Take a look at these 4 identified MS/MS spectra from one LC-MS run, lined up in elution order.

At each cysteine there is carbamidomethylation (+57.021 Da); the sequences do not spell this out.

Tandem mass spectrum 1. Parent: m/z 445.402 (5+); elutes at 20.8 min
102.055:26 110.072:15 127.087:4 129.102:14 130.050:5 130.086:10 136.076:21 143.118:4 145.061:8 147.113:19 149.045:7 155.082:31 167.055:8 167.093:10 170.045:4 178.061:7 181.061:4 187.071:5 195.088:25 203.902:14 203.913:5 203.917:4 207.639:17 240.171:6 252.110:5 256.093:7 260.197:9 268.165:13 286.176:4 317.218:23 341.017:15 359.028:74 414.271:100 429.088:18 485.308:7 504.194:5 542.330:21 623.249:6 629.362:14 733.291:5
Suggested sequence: GHGHDHEHSHGGYGESGAPGIK
Estimated confidence: 0.99
Next best: nothing close
Mods: none | Formula: C93H131N33O32 | Source protein: Zinc transporter SLC39A7 (SLC39A7, Q92504) | Neutral mass: 2221.974 Da
Ions assigned: 414.27 is y4, 155.08 is internal-PG, 102.06 is E immonium, 195.09 is b2, 317.22 is y3, 136.08 is Y immonium, 542.33 is y6, 147.11 is y1, 207.64 is y4^2, 110.07 is H immonium, 129.10 is y1-18, 629.36 is y7, 268.17 is internal-PGI, 167.09 is a2, 130.09 is y1-17, 260.20 is y2, 145.06 is internal-SG, 485.31 is y5, 623.25 is b12^2, 504.19 is b5, 733.29 is b14^2, 252.11 is b3, 187.07 is internal-GE, 127.09 is internal-PG-28

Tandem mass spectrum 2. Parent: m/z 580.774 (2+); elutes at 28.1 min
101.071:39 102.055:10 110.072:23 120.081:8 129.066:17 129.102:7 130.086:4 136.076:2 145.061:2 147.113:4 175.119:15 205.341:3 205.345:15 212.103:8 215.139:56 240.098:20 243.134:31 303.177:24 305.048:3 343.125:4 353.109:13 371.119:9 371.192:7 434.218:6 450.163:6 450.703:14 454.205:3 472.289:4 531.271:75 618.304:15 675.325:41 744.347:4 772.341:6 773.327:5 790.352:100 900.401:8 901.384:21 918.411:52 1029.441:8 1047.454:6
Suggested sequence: LEQN(deam)GSPMGAR
Estimated confidence: 0.99
Next best: nothing close
Mods: deamidation on N4 | Formula: C46H77N15O18S | Source protein: DNA-binding protein SATB2 (SATB2, Q9UPW6) | Neutral mass: 1159.533 Da
Ions assigned: 790.35 is y8, 531.27 is y5, 215.14 is a2, 918.41 is y9, 675.33 is y7, 101.07 is Q immonium, 243.13 is b2, 303.18 is y3, 901.38 is y9-17, 129.07 is internal-GA, 175.12 is y1, 618.30 is y6, 450.70 is y9-18^2, 102.06 is E immonium, 1029.44 is y10-18, 900.40 is y9-18, 371.19 is b3, 772.34 is y8-18, 434.22 is y4, 1047.45 is y10, 773.33 is y8-17, 145.06 is internal-GS

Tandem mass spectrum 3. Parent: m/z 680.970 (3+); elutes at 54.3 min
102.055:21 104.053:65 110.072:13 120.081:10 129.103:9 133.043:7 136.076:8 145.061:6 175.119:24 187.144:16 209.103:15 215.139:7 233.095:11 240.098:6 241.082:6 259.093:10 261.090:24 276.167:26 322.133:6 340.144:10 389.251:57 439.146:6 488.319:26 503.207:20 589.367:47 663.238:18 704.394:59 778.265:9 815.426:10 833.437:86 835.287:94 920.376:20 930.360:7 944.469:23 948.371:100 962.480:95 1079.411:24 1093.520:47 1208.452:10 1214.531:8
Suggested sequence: HAMYCN(deam)GLMEEDTVLTR
Estimated confidence: 0.99
Next best: nothing close
Mods: deamidation on N6 | Formula: C84H133N23O30S3 | Source protein: BRCA1-A complex subunit RAP80 (UIMC1, Q96RL1) | Neutral mass: 2039.888 Da
Ions assigned: 948.37 is b8, 962.48 is y8, 835.29 is b7, 833.44 is y7, 104.05 is M immonium, 704.39 is y6, 389.25 is y3, 589.37 is y5, 1093.52 is y9, 488.32 is y4, 276.17 is y2, 175.12 is y1, 1079.41 is b9, 261.09 is internal-ME, 944.47 is y8-18, 102.06 is E immonium, 920.38 is a8, 503.21 is b4, 663.24 is b5, 187.14 is internal-LT-28, 209.10 is b2, 110.07 is H immonium, 233.10 is internal-ME-28, 815.43 is y7-18, 1208.45 is b10, 259.09 is internal-EE, 340.14 is b3, 778.27 is b6, 136.08 is Y immonium, 930.36 is b8-18, 215.14 is internal-LT, 133.04 is C(cam) immonium, 322.13 is b3-18, 241.08 is internal-EE-18

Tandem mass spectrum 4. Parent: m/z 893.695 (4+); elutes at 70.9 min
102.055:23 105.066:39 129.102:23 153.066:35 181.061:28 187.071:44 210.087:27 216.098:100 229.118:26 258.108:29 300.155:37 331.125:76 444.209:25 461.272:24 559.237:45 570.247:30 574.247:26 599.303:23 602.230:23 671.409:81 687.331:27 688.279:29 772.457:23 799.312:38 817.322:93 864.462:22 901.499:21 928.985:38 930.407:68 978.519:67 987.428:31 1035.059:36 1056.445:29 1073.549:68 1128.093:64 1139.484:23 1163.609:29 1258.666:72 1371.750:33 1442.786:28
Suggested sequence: SQDLDEELGSTAAGEIVEADVAIGKGDETPLTNVK
Estimated confidence: 0.99
Next best: nothing close
Mods: none | Formula: C150H247N39O61 | Source protein: Bromodomain-containing protein 8 (BRD8, Q9H0E9) | Neutral mass: 3570.751 Da
Ions assigned: 216.10 is b2, 817.32 is b7, 671.41 is y6, 331.13 is b3, 1258.67 is y12, 930.41 is b8, 1073.55 is y10, 978.52 is y19^2, 1128.09 is y22^2, 559.24 is b5, 187.07 is internal-GE, 799.31 is b7-18, 928.99 is y18^2, 300.16 is internal-ELG, 1035.06 is y20^2, 1371.75 is y13, 987.43 is b9, 1163.61 is y23^2, 1056.45 is b10-18, 688.28 is b6, 258.11 is internal-AGE, 1442.79 is y14, 229.12 is internal-DL, 444.21 is b4, 461.27 is y4, 772.46 is y7, 129.10 is y1-18, 102.06 is E immonium, 864.46 is y17^2, 901.50 is y8

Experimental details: Sample: Homo sapiens. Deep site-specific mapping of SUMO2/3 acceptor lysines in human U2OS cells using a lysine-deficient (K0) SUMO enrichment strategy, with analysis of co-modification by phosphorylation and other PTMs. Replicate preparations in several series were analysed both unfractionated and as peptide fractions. The protease used was trypsin. The experiment used HCD for fragmentation.